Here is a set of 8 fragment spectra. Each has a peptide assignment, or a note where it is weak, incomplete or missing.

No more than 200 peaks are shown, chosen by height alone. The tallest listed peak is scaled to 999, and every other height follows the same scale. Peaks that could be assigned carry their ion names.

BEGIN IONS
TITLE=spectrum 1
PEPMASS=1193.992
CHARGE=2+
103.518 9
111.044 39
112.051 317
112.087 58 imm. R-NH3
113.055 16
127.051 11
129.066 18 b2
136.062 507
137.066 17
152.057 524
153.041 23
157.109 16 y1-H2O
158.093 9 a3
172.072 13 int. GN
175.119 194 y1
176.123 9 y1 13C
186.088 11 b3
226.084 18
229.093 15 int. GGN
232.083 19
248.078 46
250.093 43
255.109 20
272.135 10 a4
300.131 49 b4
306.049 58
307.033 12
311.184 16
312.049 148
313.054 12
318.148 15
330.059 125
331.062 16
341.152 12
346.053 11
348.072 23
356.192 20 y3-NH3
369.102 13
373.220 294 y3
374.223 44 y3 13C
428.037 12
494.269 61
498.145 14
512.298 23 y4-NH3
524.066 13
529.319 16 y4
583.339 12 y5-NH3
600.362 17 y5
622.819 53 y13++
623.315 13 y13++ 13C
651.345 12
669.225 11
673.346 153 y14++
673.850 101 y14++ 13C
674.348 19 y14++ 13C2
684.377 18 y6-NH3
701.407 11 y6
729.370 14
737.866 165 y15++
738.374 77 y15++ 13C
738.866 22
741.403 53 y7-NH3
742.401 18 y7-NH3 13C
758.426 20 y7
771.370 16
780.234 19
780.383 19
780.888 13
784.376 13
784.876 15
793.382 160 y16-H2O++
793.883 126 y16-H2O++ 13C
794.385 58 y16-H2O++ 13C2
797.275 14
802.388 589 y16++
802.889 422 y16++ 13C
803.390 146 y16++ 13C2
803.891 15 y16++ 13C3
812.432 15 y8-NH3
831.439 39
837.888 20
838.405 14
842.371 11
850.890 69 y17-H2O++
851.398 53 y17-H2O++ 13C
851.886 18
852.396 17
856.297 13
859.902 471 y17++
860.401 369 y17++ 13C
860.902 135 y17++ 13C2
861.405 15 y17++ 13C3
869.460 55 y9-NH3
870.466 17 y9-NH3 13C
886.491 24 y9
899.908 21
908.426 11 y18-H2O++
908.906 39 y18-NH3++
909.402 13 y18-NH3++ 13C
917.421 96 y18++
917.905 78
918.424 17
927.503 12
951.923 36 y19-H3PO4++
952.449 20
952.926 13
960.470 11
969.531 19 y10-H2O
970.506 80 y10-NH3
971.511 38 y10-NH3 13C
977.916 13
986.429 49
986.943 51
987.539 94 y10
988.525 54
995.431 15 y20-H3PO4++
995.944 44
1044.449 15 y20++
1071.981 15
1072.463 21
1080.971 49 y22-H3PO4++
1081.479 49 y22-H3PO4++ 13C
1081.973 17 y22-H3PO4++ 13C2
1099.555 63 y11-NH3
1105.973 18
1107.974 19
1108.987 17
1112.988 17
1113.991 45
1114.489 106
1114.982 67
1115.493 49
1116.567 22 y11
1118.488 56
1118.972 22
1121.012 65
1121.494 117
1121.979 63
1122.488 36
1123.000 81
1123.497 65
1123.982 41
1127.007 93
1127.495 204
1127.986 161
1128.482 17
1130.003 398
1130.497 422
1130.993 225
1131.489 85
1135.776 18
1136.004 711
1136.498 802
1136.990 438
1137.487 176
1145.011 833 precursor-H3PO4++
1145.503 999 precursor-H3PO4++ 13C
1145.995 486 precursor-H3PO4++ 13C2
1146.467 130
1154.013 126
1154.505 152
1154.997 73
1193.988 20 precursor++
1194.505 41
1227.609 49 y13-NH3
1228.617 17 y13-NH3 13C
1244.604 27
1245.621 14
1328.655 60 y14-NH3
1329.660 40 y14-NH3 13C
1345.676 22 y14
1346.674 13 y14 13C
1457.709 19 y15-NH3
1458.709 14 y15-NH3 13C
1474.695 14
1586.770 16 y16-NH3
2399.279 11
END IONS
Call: AGGNSS[Phospho]DDEETGAETGAGTARPTR
Match probability: 90%
Other candidates: AGGNS[Phospho]SDDEETGAETGAGTARPTR (10%)
These differ only in where the modification sits.
Mods: phosphorylation on S6 | Measured neutral mass: 2385.969 Da

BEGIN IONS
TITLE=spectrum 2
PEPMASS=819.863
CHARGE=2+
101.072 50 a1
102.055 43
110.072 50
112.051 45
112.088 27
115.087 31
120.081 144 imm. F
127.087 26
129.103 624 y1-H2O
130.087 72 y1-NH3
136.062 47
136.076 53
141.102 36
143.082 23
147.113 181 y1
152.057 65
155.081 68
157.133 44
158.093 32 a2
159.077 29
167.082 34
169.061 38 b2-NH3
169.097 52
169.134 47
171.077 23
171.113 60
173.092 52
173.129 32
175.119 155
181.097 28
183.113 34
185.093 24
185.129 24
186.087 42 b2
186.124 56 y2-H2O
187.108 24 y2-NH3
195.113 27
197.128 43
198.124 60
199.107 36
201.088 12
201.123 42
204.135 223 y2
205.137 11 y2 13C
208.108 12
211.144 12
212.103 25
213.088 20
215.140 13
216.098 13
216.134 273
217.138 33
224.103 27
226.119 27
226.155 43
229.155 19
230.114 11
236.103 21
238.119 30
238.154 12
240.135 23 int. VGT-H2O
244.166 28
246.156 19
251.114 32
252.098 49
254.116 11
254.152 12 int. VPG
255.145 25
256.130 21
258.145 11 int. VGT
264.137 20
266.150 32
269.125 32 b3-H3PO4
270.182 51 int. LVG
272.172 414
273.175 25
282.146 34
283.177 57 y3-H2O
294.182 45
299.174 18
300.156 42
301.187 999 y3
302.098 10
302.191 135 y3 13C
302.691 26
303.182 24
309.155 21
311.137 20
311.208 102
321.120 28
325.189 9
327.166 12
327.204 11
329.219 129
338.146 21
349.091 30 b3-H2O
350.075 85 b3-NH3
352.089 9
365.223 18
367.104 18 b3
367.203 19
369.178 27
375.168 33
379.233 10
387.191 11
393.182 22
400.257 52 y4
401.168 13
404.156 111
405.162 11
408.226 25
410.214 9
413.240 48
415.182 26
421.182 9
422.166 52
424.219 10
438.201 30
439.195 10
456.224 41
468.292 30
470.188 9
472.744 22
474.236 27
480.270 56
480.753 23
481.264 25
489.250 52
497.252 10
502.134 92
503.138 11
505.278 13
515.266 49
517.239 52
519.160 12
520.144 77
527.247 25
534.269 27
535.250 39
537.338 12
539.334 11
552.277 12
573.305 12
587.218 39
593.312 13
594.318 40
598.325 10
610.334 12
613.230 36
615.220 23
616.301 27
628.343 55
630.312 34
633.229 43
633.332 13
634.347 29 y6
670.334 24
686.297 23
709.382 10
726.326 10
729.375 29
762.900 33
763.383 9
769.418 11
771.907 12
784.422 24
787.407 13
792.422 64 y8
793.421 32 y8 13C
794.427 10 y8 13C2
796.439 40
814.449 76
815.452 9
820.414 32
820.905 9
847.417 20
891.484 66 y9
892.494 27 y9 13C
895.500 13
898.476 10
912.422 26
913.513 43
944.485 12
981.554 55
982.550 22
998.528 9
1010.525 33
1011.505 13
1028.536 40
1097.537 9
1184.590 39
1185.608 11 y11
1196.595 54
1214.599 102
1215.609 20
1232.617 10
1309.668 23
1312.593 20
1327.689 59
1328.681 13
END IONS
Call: QGT[Phospho]ST[Phospho]LVGTFSVPGK
Match probability: 55%
Other candidates: QGT[Phospho]S[Phospho]TLVGTFSVPGK (25%); QGTS[Phospho]T[Phospho]LVGTFSVPGK (15%)
These differ only in where the modification sits.
Measured neutral mass: 1637.711 Da

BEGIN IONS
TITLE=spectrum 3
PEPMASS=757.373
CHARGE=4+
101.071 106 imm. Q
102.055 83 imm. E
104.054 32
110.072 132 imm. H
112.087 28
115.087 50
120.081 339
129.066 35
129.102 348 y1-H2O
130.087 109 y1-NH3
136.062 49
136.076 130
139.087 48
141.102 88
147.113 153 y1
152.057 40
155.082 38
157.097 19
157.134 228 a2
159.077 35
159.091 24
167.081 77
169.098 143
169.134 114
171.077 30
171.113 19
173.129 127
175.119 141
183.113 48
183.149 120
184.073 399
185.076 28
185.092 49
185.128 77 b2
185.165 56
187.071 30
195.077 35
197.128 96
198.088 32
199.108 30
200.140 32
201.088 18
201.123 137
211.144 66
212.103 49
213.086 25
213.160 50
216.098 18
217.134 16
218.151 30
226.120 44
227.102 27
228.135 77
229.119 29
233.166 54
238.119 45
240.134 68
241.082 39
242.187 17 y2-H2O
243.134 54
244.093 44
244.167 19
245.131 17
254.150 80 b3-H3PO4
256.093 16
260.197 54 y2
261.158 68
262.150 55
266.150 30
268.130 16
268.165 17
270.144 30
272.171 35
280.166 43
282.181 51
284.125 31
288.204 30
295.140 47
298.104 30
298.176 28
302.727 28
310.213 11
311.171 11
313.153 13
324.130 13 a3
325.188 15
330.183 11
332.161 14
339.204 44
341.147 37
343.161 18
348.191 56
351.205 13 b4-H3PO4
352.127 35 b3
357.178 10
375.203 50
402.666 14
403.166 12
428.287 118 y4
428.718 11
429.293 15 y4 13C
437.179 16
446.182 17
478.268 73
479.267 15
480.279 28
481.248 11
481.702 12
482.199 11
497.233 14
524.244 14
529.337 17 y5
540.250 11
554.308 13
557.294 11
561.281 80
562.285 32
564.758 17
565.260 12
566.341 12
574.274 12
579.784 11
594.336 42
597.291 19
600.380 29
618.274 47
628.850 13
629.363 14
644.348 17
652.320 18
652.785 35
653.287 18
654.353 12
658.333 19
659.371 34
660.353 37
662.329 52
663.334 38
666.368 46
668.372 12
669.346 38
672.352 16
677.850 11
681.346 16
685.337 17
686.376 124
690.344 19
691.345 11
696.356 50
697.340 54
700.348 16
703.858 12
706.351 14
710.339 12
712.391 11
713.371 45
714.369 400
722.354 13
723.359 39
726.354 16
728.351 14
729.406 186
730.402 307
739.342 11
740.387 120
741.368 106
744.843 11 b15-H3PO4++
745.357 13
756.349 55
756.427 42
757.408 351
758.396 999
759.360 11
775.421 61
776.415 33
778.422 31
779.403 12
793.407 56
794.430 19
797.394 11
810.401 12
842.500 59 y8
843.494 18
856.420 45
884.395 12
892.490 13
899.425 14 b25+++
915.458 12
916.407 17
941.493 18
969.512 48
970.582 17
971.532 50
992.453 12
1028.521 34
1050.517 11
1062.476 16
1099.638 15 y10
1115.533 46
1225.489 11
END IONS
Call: ALS[Phospho]PQDAHADSAVQDLEVEKEIATPAIK
Match probability: 85%
Mods: phosphorylation on S3 | Measured neutral mass: 3025.463 Da

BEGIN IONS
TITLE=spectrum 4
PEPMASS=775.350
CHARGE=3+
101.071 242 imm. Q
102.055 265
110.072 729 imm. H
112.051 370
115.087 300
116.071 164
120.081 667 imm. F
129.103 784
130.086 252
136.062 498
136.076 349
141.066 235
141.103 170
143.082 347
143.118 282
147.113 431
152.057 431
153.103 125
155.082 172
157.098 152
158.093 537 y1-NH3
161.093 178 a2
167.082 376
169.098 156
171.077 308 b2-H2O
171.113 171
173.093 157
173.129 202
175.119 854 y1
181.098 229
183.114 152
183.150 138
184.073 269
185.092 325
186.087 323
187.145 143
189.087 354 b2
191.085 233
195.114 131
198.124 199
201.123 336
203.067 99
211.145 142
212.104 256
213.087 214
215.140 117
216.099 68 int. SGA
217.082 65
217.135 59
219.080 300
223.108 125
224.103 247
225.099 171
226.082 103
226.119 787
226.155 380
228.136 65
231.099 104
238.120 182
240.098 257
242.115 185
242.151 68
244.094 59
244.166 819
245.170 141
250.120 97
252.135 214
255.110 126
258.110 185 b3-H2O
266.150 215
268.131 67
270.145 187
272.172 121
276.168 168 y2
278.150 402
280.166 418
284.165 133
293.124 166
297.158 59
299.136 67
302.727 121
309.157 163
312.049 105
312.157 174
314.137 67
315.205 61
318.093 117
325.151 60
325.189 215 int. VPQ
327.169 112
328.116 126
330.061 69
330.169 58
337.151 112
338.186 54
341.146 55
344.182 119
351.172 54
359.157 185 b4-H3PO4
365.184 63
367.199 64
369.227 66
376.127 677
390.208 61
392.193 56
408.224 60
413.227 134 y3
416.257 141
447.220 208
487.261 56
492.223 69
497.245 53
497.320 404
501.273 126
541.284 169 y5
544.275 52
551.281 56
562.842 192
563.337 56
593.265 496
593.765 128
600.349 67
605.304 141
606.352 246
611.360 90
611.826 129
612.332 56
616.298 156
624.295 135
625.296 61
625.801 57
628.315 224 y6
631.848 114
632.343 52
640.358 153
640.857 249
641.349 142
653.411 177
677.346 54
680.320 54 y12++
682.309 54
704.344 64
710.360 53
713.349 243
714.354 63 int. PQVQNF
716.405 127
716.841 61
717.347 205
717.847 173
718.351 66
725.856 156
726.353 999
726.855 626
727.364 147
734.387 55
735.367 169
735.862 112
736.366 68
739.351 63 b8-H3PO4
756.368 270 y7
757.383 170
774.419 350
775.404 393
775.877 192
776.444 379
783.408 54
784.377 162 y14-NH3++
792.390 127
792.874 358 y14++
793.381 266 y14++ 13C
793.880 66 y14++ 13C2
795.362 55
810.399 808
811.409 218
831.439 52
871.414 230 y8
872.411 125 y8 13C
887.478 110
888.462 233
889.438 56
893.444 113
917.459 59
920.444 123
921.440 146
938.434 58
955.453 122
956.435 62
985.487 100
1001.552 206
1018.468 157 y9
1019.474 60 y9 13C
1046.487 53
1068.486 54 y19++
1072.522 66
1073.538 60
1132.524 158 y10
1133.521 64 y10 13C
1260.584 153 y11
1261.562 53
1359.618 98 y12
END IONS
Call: TSST[Phospho]PSVPQVQNFDQSGAHTR
Match probability: 50%
Other candidates: TSS[Phospho]TPSVPQVQNFDQSGAHTR (25%); TSSTPS[Phospho]VPQVQNFDQSGAHTR (20%)
These differ only in where the modification sits.
Measured neutral mass: 2323.028 Da

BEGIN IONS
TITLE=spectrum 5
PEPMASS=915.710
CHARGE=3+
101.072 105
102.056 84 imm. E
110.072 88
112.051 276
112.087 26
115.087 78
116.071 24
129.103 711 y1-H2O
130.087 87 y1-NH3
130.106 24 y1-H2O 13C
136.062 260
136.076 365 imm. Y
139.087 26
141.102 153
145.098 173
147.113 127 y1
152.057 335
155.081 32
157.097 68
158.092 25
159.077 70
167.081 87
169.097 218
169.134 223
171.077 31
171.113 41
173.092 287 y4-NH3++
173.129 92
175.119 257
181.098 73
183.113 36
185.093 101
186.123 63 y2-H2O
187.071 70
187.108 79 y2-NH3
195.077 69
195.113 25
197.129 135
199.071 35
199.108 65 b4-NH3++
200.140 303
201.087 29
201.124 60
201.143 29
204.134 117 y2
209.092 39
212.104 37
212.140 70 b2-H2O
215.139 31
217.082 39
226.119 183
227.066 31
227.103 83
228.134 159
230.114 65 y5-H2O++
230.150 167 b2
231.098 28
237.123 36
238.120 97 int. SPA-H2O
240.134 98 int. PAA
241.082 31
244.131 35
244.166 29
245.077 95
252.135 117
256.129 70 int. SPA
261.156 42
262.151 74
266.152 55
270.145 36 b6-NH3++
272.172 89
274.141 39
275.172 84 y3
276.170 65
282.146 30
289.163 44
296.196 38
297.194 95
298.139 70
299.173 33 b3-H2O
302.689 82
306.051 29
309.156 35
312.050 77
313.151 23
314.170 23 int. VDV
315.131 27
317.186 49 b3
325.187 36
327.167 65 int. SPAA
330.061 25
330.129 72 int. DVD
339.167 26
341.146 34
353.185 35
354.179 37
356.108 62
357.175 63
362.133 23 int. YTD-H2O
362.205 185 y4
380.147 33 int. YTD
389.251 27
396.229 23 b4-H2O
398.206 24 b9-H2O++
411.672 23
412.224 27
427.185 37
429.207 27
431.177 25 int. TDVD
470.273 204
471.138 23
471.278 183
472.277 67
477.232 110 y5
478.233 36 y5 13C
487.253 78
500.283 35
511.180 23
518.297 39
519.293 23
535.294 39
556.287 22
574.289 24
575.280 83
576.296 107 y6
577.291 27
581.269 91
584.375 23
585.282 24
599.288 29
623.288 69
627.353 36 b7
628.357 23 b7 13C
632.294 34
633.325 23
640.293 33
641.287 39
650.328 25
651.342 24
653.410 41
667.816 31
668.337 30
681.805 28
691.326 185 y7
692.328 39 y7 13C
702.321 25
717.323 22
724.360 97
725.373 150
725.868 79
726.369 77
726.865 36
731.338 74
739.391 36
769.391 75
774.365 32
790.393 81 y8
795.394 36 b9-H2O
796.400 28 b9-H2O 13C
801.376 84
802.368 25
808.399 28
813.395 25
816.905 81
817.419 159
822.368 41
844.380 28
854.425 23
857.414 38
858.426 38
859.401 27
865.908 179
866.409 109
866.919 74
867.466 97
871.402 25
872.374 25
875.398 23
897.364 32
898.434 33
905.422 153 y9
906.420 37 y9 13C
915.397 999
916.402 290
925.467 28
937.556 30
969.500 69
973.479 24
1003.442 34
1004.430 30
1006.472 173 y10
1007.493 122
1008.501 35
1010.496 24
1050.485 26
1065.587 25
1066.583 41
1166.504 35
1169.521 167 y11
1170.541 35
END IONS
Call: TKSPAAAGES[Phospho]GSES[Phospho]GVYTDVDVDSAGK
Match probability: 35%
Other candidates: TKSPAAAGESGS[Phospho]ES[Phospho]GVYTDVDVDSAGK (25%); TKSPAAAGES[Phospho]GS[Phospho]ESGVYTDVDVDSAGK (20%)
These differ only in where the modification sits.
Measured neutral mass: 2744.108 Da

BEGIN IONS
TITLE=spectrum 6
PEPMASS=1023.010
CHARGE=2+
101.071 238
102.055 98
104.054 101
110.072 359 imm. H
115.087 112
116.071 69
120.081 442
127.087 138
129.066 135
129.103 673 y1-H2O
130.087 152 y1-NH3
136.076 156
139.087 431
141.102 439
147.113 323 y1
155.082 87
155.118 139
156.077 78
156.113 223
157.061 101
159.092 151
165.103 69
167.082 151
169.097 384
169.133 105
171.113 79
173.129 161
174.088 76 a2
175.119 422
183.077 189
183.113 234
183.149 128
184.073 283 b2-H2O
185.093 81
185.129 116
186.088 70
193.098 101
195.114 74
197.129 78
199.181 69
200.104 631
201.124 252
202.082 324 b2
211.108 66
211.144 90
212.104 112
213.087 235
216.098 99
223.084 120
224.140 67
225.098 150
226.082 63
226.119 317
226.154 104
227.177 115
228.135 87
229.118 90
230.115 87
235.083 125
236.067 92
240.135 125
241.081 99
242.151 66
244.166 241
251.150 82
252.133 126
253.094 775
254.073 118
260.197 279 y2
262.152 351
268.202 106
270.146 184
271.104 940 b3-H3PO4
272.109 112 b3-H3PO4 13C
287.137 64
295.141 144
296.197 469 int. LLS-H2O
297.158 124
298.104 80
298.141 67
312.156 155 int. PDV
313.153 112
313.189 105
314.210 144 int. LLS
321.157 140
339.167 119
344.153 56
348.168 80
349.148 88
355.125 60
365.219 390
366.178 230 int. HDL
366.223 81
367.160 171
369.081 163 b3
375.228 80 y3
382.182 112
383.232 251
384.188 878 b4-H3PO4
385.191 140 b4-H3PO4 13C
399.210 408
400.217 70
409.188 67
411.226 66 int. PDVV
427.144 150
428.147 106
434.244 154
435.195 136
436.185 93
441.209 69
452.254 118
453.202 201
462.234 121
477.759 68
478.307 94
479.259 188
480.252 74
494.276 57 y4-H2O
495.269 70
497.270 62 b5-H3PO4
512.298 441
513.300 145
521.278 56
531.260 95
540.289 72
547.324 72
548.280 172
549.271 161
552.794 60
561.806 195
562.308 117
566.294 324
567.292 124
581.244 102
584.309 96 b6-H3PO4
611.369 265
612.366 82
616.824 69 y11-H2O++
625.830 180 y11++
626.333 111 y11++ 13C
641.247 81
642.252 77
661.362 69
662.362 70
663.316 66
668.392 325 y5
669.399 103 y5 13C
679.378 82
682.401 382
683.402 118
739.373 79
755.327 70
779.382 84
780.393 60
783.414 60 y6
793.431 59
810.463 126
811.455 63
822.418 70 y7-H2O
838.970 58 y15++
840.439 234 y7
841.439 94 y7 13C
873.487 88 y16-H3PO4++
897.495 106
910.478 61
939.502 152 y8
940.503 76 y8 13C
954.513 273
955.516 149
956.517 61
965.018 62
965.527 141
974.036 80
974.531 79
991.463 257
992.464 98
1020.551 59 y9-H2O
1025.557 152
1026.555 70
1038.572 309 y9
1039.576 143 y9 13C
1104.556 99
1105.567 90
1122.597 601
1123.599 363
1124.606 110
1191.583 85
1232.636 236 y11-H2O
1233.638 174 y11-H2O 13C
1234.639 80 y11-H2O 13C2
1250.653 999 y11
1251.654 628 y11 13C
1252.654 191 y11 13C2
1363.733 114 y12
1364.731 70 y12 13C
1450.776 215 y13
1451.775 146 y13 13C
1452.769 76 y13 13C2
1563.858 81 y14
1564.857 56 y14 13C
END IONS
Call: NSS[Phospho]LLSLPDVVGDRHDLK
Match probability: 95%
Mods: phosphorylation on S3 | Measured neutral mass: 2044.005 Da

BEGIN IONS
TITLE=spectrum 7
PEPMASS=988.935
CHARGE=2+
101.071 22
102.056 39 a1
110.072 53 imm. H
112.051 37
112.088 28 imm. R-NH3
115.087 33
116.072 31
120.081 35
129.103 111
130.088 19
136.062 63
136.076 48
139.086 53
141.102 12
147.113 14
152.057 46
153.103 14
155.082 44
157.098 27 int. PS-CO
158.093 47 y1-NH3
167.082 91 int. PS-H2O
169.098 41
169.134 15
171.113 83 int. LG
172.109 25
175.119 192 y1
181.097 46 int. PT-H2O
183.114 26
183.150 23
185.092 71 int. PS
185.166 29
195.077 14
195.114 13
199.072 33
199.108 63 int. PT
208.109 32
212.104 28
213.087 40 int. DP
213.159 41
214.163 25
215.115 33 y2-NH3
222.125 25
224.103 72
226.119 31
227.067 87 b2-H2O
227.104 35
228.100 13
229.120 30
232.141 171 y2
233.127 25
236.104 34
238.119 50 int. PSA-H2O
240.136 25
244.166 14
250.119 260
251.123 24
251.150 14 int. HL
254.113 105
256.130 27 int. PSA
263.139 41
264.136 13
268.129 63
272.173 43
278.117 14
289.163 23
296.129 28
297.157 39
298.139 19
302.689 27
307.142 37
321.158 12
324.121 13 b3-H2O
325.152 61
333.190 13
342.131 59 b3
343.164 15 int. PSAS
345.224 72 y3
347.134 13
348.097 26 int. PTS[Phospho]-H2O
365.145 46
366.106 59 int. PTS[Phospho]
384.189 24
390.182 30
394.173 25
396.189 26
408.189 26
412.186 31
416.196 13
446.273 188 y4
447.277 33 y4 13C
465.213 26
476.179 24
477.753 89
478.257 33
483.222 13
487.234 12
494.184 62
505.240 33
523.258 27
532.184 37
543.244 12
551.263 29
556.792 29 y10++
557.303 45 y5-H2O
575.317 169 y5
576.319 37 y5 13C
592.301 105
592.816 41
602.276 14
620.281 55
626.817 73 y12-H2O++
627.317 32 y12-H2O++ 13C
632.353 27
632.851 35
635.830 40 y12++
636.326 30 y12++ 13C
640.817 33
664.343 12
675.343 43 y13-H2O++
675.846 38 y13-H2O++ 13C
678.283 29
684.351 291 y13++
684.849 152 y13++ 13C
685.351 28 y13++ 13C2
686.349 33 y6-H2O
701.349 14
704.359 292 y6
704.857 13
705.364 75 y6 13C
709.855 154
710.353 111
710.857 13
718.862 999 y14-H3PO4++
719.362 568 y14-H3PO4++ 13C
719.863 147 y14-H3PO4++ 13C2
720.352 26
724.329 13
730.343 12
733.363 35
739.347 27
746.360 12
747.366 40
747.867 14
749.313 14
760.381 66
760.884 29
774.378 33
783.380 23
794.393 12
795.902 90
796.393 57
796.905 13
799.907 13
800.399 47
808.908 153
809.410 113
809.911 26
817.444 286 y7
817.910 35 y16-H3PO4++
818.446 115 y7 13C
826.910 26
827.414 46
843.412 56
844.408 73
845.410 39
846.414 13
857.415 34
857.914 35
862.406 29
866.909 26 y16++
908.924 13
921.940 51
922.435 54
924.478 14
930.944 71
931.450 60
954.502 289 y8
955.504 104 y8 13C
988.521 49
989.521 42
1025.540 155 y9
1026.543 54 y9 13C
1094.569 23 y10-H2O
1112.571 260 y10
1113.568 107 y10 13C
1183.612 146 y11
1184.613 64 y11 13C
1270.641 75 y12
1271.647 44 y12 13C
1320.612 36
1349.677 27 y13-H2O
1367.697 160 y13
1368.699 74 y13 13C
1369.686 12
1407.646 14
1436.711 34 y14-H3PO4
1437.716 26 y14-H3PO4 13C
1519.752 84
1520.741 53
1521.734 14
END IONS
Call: [Acetyl]-SDPTS[Phospho]PSASAHLEETLGR
Match probability: 98%
Mods: acetylation on the N-terminus and phosphorylation on S5 | Measured neutral mass: 1975.855 Da

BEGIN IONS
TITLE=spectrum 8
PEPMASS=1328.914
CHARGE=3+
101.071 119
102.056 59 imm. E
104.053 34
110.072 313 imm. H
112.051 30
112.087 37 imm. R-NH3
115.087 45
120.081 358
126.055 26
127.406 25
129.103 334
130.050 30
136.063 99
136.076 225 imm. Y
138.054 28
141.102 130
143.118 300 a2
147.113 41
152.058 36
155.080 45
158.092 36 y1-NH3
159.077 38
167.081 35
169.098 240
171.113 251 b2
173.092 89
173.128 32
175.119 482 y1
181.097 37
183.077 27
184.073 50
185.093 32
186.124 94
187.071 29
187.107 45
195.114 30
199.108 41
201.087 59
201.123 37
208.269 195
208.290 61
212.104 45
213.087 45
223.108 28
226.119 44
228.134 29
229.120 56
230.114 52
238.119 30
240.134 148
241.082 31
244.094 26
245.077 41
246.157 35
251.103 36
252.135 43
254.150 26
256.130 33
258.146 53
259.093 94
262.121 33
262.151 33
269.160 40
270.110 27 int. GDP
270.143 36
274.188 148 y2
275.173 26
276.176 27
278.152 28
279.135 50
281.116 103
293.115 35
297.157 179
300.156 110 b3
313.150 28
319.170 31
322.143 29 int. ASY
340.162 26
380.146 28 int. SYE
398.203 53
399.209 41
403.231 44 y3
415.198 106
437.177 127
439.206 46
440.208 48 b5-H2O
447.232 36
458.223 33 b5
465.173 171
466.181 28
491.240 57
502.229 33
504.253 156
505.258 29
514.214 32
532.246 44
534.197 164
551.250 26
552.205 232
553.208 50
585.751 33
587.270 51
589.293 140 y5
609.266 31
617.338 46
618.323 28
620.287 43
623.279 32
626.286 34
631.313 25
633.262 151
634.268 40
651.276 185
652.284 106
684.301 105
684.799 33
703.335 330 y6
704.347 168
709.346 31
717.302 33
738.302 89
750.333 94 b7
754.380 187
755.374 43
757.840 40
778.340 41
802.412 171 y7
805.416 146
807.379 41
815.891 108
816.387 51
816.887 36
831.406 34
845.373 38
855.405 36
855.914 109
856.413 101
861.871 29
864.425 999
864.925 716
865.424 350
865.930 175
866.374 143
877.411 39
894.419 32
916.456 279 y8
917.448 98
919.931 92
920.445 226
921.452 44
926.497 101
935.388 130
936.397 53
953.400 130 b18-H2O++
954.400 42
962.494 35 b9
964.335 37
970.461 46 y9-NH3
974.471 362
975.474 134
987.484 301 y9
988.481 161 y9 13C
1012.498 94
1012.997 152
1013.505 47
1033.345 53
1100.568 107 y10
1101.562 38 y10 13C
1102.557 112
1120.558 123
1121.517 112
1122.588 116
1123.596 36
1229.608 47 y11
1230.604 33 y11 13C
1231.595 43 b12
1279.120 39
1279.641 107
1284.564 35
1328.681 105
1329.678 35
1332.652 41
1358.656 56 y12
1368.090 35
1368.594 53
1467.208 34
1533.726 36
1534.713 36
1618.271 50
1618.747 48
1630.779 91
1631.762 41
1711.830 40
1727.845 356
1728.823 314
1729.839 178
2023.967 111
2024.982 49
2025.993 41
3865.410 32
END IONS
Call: GLEASYEVLGDPS[Phospho]HSEATSGSEDVEEELANVNGEEVR
Match probability: 25%
Other candidates: GLEASYEVLGDPSHS[Phospho]EATSGSEDVEEELANVNGEEVR (20%); GLEASYEVLGDPSHSEATS[Phospho]GSEDVEEELANVNGEEVR (15%); GLEASYEVLGDPSHSEATSGS[Phospho]EDVEEELANVNGEEVR (15%)
These differ only in where the modification sits.
Measured neutral mass: 3983.720 Da

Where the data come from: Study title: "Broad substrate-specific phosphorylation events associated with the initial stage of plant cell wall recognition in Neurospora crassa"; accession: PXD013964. This sample is of Neurospora crassa origin. The peptides result from digestion with trypsin. Run on Q Exactive.